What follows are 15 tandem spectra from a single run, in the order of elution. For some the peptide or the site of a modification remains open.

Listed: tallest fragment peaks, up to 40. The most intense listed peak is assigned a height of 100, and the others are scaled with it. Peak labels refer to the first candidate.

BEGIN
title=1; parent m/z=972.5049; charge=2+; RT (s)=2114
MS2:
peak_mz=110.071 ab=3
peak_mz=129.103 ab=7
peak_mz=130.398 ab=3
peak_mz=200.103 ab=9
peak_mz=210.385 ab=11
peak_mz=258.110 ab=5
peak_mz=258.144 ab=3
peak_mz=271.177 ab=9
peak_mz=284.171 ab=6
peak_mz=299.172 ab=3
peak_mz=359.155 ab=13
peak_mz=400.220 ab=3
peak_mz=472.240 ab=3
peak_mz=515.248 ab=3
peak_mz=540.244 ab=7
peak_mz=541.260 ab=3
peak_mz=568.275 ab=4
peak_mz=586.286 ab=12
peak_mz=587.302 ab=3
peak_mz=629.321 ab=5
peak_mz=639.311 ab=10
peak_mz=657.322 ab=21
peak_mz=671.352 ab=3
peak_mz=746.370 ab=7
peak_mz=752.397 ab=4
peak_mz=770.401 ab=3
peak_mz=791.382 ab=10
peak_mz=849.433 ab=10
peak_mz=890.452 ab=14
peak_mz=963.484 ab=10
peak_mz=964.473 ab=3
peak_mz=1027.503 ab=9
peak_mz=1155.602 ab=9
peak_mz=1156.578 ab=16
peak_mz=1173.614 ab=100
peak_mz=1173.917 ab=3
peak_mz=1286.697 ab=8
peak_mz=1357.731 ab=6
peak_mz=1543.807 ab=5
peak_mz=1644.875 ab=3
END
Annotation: 110.071 (H immonium), 129.103 (y1-H2O), 200.103 (b3), 258.110 (int(GEA)), 258.144 (int(GVT)), 271.177 (a4), 284.171 (y2), 299.172 (b4), 359.155 (int(TGEA)), 400.220 (b5), 568.275 (b7-H2O), 586.286 (b7), 587.302 (y11 2+), 639.311 (b8-H2O), 657.322 (b8), 752.397 (b9-H2O), 770.401 (b9), 849.433 (y8), 890.452 (b19-NH3 2+), 963.484 (y9), 1155.602 (y11-H2O), 1156.578 (y11-NH3), 1173.614 (y11), 1286.697 (y12), 1357.731 (y13), 1543.807 (y15), 1644.875 (y16)
ID: AAGVTGEAIPINGGTNHVHK with an M+1 precursor
Chance of being right: 90%
Elemental formula: C83H135N27O27

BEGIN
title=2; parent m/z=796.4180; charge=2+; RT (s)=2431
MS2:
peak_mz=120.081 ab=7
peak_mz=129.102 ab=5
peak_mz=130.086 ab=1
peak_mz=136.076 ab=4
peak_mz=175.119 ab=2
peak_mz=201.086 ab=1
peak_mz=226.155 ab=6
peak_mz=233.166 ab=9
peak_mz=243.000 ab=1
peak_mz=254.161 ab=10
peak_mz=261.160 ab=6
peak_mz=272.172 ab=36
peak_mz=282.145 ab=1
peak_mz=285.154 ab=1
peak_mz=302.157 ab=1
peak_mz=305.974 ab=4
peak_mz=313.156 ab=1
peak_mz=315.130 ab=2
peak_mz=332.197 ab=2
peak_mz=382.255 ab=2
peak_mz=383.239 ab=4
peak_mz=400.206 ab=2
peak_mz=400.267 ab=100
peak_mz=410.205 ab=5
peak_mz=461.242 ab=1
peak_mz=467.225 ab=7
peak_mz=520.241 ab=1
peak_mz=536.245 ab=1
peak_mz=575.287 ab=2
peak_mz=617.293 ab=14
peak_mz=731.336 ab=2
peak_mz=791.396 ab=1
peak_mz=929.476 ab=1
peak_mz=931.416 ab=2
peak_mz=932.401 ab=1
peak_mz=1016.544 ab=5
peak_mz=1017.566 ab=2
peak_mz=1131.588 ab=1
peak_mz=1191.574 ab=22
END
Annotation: 120.081 (F immonium), 129.102 (y1-H2O), 130.086 (y1-NH3), 201.086 (int(AE)), 226.155 (int(PK)), 233.166 (a2), 254.161 (int(PR)), 261.160 (b2), 315.130 (int(AEN)), 332.197 (b3), 382.255 (y3-H2O), 383.239 (y3-NH3), 400.267 (y3), 461.242 (b4), 520.241 (int(KEFD)), 575.287 (b5), 617.293 (int(PKEFD)), 791.396 (y6), 929.476 (b8), 1016.544 (y8), 1191.574 (b10)
ID: FLAENPKEFDPRK with an M+1 precursor
Chance of being right: 99%
Elemental formula: C73H111N19O21

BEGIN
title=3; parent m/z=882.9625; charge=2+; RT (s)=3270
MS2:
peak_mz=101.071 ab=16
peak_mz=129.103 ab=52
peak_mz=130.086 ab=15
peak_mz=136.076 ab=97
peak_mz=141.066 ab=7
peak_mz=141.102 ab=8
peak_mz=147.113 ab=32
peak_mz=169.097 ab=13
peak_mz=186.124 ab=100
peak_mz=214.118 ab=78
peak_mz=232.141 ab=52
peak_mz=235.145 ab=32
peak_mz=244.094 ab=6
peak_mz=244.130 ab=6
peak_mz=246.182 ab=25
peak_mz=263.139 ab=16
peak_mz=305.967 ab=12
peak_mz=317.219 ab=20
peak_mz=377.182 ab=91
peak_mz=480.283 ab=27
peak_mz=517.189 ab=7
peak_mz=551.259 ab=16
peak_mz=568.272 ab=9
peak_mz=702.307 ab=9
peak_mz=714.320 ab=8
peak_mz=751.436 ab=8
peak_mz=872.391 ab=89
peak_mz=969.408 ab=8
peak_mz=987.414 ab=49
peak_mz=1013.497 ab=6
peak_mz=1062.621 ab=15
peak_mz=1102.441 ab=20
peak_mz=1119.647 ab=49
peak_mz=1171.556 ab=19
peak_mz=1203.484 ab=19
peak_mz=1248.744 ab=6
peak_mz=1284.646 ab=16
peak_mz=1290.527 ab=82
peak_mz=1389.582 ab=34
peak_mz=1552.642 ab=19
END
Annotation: 101.071 (Q immonium), 129.103 (y1-H2O), 130.086 (y1-NH3), 136.076 (Y immonium), 141.066 (b2-H2O), 147.113 (y1), 246.182 (y2), 317.219 (y3), 480.283 (y4), 517.189 (b5), 702.307 (b7), 751.436 (y7), 1013.497 (b10), 1062.621 (y10), 1119.647 (y11), 1171.556 (b12), 1284.646 (b13)
ID: GTQDDKGPTISAIYAVK with an M+1 precursor
Chance of being right: 99%
Elemental formula: C77H126N20O27

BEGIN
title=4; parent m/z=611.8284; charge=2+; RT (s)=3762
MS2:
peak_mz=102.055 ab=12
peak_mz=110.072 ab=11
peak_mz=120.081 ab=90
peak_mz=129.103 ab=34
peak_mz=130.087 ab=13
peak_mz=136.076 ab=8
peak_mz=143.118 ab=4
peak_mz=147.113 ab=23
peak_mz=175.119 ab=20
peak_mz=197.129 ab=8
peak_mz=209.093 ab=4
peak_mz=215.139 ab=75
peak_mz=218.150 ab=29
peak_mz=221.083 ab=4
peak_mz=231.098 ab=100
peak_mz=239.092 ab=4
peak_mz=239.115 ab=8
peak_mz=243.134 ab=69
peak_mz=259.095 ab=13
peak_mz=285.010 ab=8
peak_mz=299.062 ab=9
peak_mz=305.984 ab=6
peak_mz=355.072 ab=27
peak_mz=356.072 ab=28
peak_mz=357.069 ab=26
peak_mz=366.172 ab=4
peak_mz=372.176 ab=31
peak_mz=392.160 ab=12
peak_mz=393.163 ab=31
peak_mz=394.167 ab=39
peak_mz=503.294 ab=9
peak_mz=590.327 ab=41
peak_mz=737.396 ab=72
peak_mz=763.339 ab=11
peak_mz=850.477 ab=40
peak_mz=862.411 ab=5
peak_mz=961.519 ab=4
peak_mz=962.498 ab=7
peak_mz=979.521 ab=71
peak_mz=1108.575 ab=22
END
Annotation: 102.055 (E immonium), 120.081 (F immonium), 175.119 (y1), 215.139 (a2), 243.134 (b2), 372.176 (b3), 503.294 (y4), 590.327 (y5), 737.396 (y6), 850.477 (y7), 961.519 (y8-H2O), 962.498 (y8-NH3), 979.521 (y8), 1108.575 (y9)
ID: IEELFSNTIR with an M+1 precursor
Chance of being right: 99%
Elemental formula: C54H88N14O18

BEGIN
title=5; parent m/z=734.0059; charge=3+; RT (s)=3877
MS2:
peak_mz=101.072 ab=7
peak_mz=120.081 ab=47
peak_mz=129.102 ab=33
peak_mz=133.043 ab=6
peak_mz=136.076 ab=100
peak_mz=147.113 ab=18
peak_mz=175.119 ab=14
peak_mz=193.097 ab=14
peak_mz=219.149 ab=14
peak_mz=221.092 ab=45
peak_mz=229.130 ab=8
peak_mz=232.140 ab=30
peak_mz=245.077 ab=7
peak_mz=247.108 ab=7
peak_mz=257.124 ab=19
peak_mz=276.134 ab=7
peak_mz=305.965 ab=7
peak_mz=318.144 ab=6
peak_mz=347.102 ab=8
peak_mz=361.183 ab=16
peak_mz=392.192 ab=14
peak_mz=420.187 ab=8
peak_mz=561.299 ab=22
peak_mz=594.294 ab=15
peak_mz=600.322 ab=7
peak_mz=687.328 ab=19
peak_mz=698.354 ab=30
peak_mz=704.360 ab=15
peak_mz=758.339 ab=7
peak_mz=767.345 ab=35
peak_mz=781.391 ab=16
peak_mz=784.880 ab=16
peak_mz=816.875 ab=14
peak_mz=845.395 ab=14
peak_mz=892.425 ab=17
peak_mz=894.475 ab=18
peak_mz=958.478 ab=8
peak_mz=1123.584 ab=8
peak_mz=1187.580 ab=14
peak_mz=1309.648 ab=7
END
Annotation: 120.081 (F immonium), 133.043 (C(cam) immonium), 136.076 (Y immonium), 175.119 (y1), 193.097 (a2), 221.092 (b2), 232.140 (y2), 257.124 (int(GAGA)), 276.134 (int(GAF)), 347.102 (int(C(cam)GE)), 361.183 (y3), 392.192 (a5), 420.187 (b5), 561.299 (y5), 594.294 (y11 2+), 687.328 (y13 2+), 698.354 (y6), 758.339 (y14-H2O 2+), 767.345 (y14 2+), 781.391 (y7-CH4SO), 784.880 (y15-CH4SO 2+), 816.875 (y15 2+), 845.395 (y7), 894.475 (y8-CH4SO), 958.478 (y8), 1123.584 (y11-CH4SO), 1187.580 (y11), 1309.648 (y13-CH4SO)
ID: YGAGAFVC(cam)GEGTALM(ox)HSIEGR with an M+1 precursor
Chance of being right: 99%
Elemental formula: C93H143N27O31S2

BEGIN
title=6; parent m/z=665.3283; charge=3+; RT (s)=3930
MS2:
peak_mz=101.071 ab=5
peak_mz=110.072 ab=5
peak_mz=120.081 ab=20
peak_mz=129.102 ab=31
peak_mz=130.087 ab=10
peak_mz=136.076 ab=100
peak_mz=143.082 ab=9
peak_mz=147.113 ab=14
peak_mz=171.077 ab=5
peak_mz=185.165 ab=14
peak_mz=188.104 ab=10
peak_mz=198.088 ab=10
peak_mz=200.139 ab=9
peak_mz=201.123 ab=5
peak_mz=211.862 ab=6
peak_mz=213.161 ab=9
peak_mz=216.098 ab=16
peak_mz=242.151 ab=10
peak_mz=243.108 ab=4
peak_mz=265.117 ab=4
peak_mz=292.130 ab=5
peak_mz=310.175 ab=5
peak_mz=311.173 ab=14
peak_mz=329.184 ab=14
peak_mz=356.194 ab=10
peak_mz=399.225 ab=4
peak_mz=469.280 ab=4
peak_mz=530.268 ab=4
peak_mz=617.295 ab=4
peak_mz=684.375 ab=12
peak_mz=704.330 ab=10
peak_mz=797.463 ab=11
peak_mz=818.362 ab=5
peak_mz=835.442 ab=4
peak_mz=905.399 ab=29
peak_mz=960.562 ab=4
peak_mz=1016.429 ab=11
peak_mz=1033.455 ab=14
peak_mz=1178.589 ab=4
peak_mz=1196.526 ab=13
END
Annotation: 101.071 (Q immonium), 129.102 (y1-H2O), 130.087 (y1-NH3), 136.076 (Y immonium), 147.113 (y1), 188.104 (a2), 198.088 (b2-H2O), 216.098 (b2), 242.151 (int(IQ)), 243.108 (int(QN)), 292.130 (int(YQ)), 310.175 (y2), 311.173 (b3-H2O), 329.184 (b3), 356.194 (int(IQN)), 469.280 (int(IIQN)), 530.268 (y4), 617.295 (y5), 684.375 (b6), 704.330 (y6), 797.463 (b7), 818.362 (y7), 905.399 (y8), 1016.429 (y9-NH3), 1033.455 (y9), 1196.526 (y10)
ID: NTIIQNIYQSNSSGYYK with an M+1 precursor
Chance of being right: 99%
Elemental formula: C88H133N23O30

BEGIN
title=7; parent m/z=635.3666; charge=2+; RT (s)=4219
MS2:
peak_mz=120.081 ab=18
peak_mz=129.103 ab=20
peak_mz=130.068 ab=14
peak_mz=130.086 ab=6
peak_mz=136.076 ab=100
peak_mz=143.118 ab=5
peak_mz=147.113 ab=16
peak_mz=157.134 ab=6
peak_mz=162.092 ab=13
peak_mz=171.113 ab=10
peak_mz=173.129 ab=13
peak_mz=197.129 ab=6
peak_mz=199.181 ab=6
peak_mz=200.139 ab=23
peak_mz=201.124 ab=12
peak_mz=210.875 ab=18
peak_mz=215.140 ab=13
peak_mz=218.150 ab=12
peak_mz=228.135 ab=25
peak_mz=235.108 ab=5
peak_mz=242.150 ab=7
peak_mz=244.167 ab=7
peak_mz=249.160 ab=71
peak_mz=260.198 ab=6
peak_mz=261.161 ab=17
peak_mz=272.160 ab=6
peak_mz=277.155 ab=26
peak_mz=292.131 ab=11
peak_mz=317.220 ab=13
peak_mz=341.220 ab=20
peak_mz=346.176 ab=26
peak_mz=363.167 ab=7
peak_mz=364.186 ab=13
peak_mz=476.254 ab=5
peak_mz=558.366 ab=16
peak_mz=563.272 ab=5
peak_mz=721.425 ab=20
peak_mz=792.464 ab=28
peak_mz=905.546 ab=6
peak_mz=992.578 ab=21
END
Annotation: 129.103 (y1-H2O), 130.086 (y1-NH3), 136.076 (Y immonium), 143.118 (int(VA-CO)), 147.113 (y1), 171.113 (int(VA)), 200.139 (y2-H2O), 201.124 (y2-NH3), 218.150 (y2), 235.108 (int(AY)), 242.150 (int(GAI)), 249.160 (a2), 272.160 (int(SIA)), 277.155 (b2), 292.131 (int(AYG)), 317.220 (y3), 341.220 (int(GAIV)), 346.176 (b3-H2O), 363.167 (int(AYGA)), 364.186 (b3), 558.366 (y6), 721.425 (y7), 792.464 (y8), 905.546 (y9), 992.578 (y10)
ID: LYSIAYGAIVAK with an M+1 precursor
Chance of being right: 99%
Elemental formula: C61H97N13O16

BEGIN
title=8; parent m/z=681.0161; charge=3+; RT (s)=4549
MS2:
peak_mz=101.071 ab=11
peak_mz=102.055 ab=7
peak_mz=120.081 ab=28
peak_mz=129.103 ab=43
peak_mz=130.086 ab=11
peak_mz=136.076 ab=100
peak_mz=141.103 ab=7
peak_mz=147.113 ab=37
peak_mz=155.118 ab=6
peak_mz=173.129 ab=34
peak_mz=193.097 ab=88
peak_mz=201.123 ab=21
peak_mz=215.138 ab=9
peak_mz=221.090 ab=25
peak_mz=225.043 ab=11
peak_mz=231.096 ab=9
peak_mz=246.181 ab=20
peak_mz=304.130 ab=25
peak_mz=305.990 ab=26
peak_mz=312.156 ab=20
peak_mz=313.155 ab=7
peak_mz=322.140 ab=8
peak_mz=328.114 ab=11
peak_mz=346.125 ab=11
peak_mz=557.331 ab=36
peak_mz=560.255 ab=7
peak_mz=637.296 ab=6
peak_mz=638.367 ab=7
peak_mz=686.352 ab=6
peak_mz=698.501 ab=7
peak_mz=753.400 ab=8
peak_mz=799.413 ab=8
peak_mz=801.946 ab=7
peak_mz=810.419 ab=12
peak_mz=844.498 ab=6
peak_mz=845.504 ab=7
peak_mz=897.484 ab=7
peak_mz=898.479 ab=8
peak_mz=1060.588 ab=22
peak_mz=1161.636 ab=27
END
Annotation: 102.055 (E immonium), 129.103 (y1-H2O), 130.086 (y1-NH3), 136.076 (Y immonium), 147.113 (y1), 173.129 (int(TV-CO)), 193.097 (a2), 201.123 (int(TV)), 215.138 (int(LT)), 221.090 (b2), 231.096 (int(TE)), 246.181 (y2), 304.130 (b3-H2O), 322.140 (b3), 328.114 (int(DTE-H2O)), 346.125 (int(DTE)), 810.419 (y14 2+), 1060.588 (y9), 1161.636 (y10)
ID: GYTVDTELTTDDLKEIVK with an M+1 precursor
Chance of being right: 90%
Elemental formula: C89H146N20O34

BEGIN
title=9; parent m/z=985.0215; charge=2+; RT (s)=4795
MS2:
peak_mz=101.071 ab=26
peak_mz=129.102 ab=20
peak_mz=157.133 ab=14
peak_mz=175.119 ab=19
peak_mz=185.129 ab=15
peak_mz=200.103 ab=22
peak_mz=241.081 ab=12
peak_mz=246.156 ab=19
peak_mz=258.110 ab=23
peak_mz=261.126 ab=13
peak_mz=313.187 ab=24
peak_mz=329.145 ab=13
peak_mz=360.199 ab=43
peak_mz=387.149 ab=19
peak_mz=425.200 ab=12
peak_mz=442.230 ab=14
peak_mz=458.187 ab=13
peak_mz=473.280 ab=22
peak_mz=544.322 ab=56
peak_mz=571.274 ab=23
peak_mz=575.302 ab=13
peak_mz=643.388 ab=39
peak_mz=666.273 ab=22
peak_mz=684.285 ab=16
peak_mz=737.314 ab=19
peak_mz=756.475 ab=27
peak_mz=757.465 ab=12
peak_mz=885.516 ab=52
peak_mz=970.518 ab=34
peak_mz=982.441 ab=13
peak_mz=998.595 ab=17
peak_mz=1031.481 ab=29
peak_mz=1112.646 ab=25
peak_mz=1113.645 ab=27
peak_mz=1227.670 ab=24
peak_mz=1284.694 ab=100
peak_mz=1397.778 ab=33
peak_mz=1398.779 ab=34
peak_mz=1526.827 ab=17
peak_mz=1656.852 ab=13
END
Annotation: 101.071 (Q immonium), 157.133 (a2), 175.119 (y1), 185.129 (b2), 200.103 (int(AQ)), 246.156 (y2), 258.110 (int(QE)), 313.187 (b3), 329.145 (int(AQE)), 360.199 (y3), 387.149 (int(QEE)), 425.200 (b4-NH3), 442.230 (b4), 458.187 (int(AQEE)), 473.280 (y4), 544.322 (y5), 571.274 (b5), 643.388 (y6), 756.475 (y7), 885.516 (y8), 998.595 (y9), 1112.646 (y10), 1113.645 (y10 iso1), 1227.670 (y11), 1284.694 (y12), 1397.778 (y13), 1398.779 (y13 iso1), 1526.827 (y14)
ID: IAQEELGDNIEIVAINAR with an M+1 precursor
Chance of being right: 99%
Elemental formula: C84H142N24O30

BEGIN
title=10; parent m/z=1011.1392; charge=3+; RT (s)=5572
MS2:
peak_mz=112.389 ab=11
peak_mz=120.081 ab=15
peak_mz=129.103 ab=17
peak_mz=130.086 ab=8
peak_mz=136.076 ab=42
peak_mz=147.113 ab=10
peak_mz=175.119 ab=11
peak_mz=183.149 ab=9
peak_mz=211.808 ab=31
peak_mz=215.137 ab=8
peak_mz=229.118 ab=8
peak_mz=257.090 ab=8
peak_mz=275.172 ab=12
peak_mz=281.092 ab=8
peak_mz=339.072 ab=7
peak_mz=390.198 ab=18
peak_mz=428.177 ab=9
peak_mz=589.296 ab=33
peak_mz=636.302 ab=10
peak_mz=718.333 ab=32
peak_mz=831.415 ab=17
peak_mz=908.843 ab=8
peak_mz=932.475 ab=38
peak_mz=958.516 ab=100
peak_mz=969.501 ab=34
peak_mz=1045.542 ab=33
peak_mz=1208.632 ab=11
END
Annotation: 129.103 (y1-H2O), 130.086 (y1-NH3), 136.076 (Y immonium), 147.113 (y1), 215.137 (int(IT)), 275.172 (y3), 390.198 (y4), 428.177 (int(PSQD)), 589.296 (y6), 718.333 (y7), 831.415 (y8), 932.475 (y9), 1045.542 (y10), 1208.632 (y11)
ID: DGSPITTPSQDMVLGC(cam)YYLTIEAQDGAK with an M+1 precursor
Chance of being right: 85%
Next best: other (prob. 15%)
Elemental formula: C130H204N32O47S2

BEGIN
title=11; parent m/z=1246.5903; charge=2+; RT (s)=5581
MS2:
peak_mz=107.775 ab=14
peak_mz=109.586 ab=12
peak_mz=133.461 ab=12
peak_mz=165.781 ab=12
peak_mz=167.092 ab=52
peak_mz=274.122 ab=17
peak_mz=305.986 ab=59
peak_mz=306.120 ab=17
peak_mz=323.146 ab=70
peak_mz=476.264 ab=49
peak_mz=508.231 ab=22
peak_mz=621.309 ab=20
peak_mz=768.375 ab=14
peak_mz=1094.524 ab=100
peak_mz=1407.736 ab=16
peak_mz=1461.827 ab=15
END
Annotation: 167.092 (a1), 306.120 (b2-NH3), 323.146 (b2), 476.264 (y4), 508.231 (b4), 621.309 (b5), 768.375 (b6), 1094.524 (y10), 1407.736 (y13)
ID: H(cam)QANLFDSDLSLPGYSVDAMVR
Chance of being right: 25%
Next best: (cam)-HQANLFDSDLSLPGYSVDAMVR (prob. 15%); other (prob. 60%)
The site of the modification is ambiguous.

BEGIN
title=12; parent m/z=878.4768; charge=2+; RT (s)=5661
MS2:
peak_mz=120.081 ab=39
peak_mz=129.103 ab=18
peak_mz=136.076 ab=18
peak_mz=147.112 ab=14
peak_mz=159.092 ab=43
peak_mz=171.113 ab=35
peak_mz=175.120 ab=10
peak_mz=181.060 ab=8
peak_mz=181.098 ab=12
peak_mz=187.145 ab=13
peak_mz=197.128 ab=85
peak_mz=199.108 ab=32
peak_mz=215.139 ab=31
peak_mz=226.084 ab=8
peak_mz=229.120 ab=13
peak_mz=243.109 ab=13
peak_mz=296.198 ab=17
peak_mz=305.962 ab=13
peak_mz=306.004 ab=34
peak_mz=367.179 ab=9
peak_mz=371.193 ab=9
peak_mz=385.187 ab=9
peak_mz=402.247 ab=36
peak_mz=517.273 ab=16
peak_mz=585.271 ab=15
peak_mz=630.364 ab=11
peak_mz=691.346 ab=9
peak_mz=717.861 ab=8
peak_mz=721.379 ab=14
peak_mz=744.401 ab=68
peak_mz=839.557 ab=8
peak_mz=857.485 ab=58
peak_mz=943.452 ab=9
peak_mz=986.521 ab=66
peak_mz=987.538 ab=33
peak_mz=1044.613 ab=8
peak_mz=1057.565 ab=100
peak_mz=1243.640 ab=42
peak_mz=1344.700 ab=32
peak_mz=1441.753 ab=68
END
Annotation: 159.092 (W immonium), 171.113 (int(PT-CO)), 175.120 (y1), 181.098 (int(PT-H2O)), 187.145 (a2), 197.128 (b2-H2O), 199.108 (int(PT)), 215.139 (b2), 229.120 (int(LD)), 296.198 (b3-H2O), 367.179 (int(PTW-H2O)), 385.187 (int(PTW)), 402.247 (y3), 517.273 (y4), 585.271 (int(PTWAE)), 630.364 (y5), 721.379 (y12 2+), 744.401 (y6), 857.485 (y7), 986.521 (y8), 1057.565 (y9), 1243.640 (y10), 1344.700 (y11), 1441.753 (y12)
ID: ITVPTWAEINLDNLR with an M+1 precursor
Chance of being right: 99%
Elemental formula: C79H127N21O24

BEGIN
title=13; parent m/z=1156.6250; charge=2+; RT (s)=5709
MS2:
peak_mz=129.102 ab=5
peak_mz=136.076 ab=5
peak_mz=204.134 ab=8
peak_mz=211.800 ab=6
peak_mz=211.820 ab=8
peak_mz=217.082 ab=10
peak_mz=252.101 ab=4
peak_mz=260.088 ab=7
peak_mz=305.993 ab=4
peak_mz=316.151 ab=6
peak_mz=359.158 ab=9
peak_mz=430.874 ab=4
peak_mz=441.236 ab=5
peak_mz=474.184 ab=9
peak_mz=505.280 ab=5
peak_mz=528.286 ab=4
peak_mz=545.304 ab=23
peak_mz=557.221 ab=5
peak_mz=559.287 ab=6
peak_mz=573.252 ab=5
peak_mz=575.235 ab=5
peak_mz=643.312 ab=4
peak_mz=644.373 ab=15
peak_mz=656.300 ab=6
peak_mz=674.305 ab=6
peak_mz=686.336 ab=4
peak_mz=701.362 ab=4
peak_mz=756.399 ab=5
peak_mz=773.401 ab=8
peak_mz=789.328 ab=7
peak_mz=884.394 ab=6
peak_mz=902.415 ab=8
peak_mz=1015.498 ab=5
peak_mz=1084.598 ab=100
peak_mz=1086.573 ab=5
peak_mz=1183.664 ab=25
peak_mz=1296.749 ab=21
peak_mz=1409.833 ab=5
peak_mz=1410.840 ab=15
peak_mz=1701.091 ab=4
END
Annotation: 129.102 (y1-H2O), 204.134 (y2), 217.082 (b2), 260.088 (int(SGD)), 316.151 (b3), 359.158 (int(VSGD)), 441.236 (int(PTIE)), 528.286 (y6-NH3), 545.304 (y6), 557.221 (b6-H2O), 575.235 (b6), 644.373 (y7), 656.300 (b7-H2O), 674.305 (b7), 756.399 (y8-NH3), 789.328 (b8), 884.394 (b9-H2O), 902.415 (b9), 1015.498 (b10), 1084.598 (y11), 1183.664 (y12), 1296.749 (y13), 1409.833 (y14), 1410.840 (y14 iso1)
ID: SEVSGDVDIILVPTIEVGNGIGK with an M+1 precursor
Chance of being right: 99%
Elemental formula: C101H171N25O36

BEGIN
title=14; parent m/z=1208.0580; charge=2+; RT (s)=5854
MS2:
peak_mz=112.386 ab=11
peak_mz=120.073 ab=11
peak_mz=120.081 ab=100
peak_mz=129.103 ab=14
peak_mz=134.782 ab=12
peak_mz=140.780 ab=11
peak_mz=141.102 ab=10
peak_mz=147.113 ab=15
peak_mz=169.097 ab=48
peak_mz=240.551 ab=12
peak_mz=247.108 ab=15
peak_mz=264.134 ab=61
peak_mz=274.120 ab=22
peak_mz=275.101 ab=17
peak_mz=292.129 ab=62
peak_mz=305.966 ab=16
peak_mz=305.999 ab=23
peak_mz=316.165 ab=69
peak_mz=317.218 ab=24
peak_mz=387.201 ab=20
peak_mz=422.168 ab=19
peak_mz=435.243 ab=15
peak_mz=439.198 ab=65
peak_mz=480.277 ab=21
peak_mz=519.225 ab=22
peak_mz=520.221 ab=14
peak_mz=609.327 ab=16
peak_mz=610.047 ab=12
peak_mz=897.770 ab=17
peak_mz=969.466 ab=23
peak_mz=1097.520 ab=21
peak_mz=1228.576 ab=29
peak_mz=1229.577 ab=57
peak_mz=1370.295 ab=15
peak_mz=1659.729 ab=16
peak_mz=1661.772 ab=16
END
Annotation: 120.081 (F immonium), 129.103 (y1-H2O), 141.102 (int(PA-CO)), 147.113 (y1), 169.097 (int(PA)), 264.134 (a2), 274.120 (b2-H2O), 275.101 (b2-NH3), 292.129 (b2), 316.165 (int(FPA)), 317.218 (y3), 387.201 (int(PAFA)), 422.168 (b3-NH3), 439.198 (b3), 480.277 (y4), 519.225 (b4-NH3), 609.327 (y5), 969.466 (y8), 1097.520 (y9), 1228.576 (y10), 1229.577 (y10 iso1), 1659.729 (y14)
ID: QYFPAFAC(cam)SIMQSC(cam)LEYGLK with an M+2 precursor
Chance of being right: 99%
Elemental formula: C109H161N25O31S3

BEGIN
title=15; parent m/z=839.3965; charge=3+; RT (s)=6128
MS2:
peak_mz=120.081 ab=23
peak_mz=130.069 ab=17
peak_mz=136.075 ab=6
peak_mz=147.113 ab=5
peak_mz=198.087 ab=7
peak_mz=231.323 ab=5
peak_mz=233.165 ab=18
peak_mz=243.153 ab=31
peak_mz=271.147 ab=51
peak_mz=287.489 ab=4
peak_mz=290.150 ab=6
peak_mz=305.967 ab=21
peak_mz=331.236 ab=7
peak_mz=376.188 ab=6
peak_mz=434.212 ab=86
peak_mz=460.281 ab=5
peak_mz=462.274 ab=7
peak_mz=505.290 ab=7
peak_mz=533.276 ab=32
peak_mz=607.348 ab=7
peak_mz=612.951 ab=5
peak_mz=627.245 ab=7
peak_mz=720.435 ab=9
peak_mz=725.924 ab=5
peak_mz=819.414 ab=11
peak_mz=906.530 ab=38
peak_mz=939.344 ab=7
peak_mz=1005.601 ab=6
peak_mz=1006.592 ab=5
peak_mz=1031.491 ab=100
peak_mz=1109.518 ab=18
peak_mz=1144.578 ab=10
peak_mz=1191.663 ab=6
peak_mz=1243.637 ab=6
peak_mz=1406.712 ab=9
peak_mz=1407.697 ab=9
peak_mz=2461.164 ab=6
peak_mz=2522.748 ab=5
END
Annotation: 120.081 (F immonium), 147.113 (y1), 233.165 (a2), 243.153 (b2-H2O), 331.236 (y3), 376.188 (b3), 460.281 (y4), 607.348 (y5), 720.435 (y6), 906.530 (y8), 939.344 (b8), 1005.601 (y9), 1191.663 (y11)
ID: FIDAM(ox)DDDVN(deam)TADAVSVIFELAK
Chance of being right: 80%
Next best: FIDAM(ox)DDDVNTADAVSVIFELAK with an M+1 precursor (prob. 5%)
Deamidation and a 13C precursor both add about 1 Da.

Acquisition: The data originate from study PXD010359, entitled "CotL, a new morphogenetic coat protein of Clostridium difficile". Derived from Clostridioides difficile 630. Sample details: strain: 630; material: spores; extract: total spore proteins, urea 8 M. The protease here was trypsin. Spectra were acquired by HCD fragmentation; the instrument was Q Exactive HF.